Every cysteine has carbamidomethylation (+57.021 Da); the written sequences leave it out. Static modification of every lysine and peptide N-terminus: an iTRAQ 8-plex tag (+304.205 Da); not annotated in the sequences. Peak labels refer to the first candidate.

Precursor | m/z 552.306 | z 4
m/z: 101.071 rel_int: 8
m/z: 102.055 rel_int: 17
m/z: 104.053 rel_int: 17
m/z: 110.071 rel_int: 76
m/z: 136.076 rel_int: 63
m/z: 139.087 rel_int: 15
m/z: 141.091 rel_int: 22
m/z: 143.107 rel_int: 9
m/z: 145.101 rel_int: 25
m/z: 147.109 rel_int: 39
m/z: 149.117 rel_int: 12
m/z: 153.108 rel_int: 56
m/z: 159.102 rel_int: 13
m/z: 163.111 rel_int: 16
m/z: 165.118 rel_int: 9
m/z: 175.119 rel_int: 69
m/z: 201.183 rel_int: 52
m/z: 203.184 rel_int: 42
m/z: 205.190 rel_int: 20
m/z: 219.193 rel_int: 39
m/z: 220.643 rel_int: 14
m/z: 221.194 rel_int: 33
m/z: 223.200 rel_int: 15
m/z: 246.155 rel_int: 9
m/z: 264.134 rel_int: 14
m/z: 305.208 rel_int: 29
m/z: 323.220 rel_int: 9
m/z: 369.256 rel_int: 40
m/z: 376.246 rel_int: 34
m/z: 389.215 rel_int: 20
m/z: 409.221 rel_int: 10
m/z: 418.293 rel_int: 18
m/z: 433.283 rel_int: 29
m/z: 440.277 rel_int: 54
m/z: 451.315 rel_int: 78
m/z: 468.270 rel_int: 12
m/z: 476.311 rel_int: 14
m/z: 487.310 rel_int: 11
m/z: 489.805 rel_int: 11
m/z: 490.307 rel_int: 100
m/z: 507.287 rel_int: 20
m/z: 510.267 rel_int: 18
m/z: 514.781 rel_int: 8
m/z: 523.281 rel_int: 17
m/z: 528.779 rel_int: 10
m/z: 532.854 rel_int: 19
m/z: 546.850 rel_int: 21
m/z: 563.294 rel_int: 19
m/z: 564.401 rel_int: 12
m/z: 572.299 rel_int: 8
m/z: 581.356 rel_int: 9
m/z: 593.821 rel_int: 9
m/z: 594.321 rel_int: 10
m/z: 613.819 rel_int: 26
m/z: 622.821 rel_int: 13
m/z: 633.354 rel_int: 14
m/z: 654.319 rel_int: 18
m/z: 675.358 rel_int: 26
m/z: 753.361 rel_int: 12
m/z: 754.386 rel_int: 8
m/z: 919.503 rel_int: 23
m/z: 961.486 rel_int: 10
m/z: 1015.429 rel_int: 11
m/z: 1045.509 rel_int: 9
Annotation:
imm(Q) 101.07
imm(E) 102.06
imm(Y) 136.08
y1 175.12
y2 246.16
b1^2+ 369.26
y3 409.22
b2^2+ 433.28
b3^2+ 490.31
y4 510.27
b4^2+ 546.85
y6 753.36
y8 1015.43
Top candidate: KQNIVFDNETYAR
Probability correct: 99%
Lower-ranked matches: -
Molecular formula: C84[13C]14H156N26[15N]2O29
Theoretical neutral mass: 2205.2003 Da
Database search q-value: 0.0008
Source protein: Leucine-rich PPR motif-containing protein, mitochondrial (LRPPRC, A0A452FEX5)
Position in protein: 1057-1069
Measured neutral mass: 2205.195 Da

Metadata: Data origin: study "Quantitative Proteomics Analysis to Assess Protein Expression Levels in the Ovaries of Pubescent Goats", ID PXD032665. In terms of species, the sample is from Capra hircus. The sample: strain: Anhui white goat; material: ovary; itraq mix: prepubertal and pubertal ovaries. Proteolysis was carried out with trypsin. Mass spectrometer: Q Exactive HF.